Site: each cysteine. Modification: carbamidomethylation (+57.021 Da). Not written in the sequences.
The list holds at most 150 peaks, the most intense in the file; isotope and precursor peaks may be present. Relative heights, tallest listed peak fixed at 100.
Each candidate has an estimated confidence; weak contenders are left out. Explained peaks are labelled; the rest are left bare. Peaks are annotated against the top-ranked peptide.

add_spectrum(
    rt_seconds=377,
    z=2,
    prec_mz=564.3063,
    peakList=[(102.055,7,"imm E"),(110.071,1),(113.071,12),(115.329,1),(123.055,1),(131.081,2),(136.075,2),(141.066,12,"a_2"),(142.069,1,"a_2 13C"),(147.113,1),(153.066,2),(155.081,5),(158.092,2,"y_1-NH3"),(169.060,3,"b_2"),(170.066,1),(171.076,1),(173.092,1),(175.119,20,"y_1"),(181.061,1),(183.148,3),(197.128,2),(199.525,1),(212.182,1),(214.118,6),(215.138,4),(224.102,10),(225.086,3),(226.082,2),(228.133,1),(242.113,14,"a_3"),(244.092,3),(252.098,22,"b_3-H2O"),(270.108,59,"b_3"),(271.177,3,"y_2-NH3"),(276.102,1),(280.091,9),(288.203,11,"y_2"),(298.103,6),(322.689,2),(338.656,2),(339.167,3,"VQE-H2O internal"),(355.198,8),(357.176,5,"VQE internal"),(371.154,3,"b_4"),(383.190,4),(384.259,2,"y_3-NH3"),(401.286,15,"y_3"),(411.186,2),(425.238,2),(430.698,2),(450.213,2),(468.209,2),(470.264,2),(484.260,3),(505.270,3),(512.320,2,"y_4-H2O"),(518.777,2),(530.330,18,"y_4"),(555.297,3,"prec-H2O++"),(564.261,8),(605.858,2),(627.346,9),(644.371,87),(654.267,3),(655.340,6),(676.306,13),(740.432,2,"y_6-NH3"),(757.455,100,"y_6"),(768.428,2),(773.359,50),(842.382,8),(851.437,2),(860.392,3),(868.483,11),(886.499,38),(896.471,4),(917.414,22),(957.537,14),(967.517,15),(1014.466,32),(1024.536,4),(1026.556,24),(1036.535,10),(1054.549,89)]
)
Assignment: (pyro)-QGTTVQELLR
Match probability: 99%
Modified residues: cyclisation to pyroglutamate on the N-terminus; Elemental formula: C48H82N14O17; Mass error: -0.2 ppm; Explained intensity: 35%; Measured neutral mass: 1126.598 Da; Residues the ladder does not order: Q1-G2, V5-Q6

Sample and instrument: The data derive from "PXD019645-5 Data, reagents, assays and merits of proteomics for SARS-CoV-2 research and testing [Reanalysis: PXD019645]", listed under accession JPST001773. Proteins were subjected to digestion with trypsin. Acquired on Orbitrap Fusion Lumos.